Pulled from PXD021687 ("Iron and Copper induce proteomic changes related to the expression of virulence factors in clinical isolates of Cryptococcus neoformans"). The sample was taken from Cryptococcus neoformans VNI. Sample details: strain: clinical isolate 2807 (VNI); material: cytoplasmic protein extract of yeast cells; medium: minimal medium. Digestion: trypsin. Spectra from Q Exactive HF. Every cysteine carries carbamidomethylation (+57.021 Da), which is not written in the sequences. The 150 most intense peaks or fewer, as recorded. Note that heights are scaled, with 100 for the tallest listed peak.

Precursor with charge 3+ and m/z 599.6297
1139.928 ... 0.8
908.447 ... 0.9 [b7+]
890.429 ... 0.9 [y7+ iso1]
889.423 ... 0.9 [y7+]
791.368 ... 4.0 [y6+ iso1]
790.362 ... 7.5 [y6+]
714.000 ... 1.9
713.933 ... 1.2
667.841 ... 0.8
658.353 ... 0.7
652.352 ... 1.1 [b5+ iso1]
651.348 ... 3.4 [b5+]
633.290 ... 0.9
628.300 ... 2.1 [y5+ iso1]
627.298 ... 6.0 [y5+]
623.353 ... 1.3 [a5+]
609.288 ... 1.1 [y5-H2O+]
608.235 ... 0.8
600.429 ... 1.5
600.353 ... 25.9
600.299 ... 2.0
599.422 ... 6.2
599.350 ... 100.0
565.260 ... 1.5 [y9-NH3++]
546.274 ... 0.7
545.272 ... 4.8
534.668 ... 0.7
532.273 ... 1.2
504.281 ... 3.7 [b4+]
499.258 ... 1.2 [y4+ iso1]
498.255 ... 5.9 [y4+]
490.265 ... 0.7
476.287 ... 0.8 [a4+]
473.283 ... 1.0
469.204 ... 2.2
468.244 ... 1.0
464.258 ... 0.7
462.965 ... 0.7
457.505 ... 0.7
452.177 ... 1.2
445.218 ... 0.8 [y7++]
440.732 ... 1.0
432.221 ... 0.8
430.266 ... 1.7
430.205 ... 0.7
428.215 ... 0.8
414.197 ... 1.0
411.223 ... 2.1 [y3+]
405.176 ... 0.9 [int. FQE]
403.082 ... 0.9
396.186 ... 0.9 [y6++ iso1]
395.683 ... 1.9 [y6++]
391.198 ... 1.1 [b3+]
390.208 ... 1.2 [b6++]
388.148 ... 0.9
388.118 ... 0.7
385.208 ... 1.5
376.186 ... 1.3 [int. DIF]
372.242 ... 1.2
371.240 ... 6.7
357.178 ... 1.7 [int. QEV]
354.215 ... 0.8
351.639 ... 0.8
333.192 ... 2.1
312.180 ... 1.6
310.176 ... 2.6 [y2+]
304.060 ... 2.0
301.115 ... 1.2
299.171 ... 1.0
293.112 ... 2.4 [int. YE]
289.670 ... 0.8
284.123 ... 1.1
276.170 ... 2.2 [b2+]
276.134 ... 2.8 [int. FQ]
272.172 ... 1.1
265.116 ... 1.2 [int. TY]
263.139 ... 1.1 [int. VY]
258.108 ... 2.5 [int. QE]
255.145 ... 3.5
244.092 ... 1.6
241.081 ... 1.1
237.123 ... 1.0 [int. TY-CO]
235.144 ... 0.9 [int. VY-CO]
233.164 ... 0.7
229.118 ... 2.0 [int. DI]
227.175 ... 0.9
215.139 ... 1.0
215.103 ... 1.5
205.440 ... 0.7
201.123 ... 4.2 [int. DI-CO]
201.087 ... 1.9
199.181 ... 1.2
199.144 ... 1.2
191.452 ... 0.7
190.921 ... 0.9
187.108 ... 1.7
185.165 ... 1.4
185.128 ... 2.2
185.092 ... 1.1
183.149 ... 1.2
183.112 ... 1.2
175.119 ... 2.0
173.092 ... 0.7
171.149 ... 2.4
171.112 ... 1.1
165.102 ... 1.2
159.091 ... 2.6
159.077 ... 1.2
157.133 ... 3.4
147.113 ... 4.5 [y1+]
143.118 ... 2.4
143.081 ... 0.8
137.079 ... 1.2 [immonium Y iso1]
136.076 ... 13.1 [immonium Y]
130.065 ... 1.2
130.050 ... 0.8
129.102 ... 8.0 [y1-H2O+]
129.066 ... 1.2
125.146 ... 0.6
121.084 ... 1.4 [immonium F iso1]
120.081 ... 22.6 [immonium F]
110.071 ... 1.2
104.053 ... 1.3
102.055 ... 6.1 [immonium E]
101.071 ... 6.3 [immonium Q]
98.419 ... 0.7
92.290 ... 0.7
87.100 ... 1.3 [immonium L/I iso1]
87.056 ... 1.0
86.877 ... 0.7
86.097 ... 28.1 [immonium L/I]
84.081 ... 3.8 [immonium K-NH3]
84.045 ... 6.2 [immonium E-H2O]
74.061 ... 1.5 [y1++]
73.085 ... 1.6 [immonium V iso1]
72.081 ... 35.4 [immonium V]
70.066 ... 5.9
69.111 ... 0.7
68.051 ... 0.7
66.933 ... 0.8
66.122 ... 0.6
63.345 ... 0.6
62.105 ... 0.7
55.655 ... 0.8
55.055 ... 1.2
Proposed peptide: FKDIFQEVYESTYK
Match probability: 0.99
Modified residues: none
Theoretical neutral mass: 1795.8669 Da
Bonds covered: 12 of 13
From protein: Isocitrate dehydrogenase [NADP] (CNAG_03920, J9VP27)
Position in protein: 262-275
Observed mass: 1795.867 Da
Stretches of unproven order: F1-K2
Another precursor seems to contribute: ALNELIPDWK (2+), giving b2+ 185.128, b3+ 299.171, y2+ 333.192, b4+ 428.215, y4+ 545.272, y5+ 658.353